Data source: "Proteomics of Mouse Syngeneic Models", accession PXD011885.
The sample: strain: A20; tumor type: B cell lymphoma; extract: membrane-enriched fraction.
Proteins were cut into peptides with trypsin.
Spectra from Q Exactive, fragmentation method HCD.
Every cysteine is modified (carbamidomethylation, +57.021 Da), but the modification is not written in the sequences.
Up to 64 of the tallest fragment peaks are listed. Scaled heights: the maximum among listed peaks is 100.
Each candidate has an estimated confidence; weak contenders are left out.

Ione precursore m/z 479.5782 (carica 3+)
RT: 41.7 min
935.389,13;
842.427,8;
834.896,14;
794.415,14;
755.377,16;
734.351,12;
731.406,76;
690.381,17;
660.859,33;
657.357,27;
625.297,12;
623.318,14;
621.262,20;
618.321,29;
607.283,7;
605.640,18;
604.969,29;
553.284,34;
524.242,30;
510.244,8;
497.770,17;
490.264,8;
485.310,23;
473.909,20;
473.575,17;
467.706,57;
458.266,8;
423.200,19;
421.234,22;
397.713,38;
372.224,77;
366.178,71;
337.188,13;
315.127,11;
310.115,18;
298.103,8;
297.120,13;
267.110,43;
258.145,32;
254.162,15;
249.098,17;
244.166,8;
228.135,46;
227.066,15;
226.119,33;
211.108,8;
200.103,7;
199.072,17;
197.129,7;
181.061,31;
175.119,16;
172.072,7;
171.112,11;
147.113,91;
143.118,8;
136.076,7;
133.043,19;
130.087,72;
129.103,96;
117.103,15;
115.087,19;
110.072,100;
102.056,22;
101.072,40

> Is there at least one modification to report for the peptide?
None to report.

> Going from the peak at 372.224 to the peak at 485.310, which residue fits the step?
Difference 113.086, in line with leucine or isoleucine (L/I) (residue mass 113.084).

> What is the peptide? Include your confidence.
QDAQSLHGDIPQK
Confidence in the match: almost certain, 99%

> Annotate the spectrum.
y1 +K at 147.113 | y3 +PQ at 372.224 | y4 +I at 485.310 | y6 +GD at 657.357 | y7 +H at 794.415 | y7++ at 397.713 | y9++ +SL at 497.770 | b3 +QDA at 315.127 | y1-H2O at 129.103 | y1-NH3 at 130.087 | y2-NH3 at 258.145 | y10-NH3++ at 553.284 | b2-NH3 at 227.066 | b3-H2O at 297.120 | b3-NH3 at 298.103 | b6-H2O at 625.297 | b9-NH3 at 935.389 | b9-H2O++ at 467.706 | b10-H2O++ at 524.242 | a1 at 101.072 | p-H2O+++ at 473.575 | internal AQ at 200.103 | internal PQ at 226.119 | internal HGD at 310.115 | internal LHGD at 423.200 | immonium H at 110.072 | p-H2O+++ isotope at 473.909

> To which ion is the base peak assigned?
m/z 110.072 is identified as immonium H, representing the immonium ion of histidine.

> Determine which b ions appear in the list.
b3.

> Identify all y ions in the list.
y1, y3, y4, y6, y7 and y9.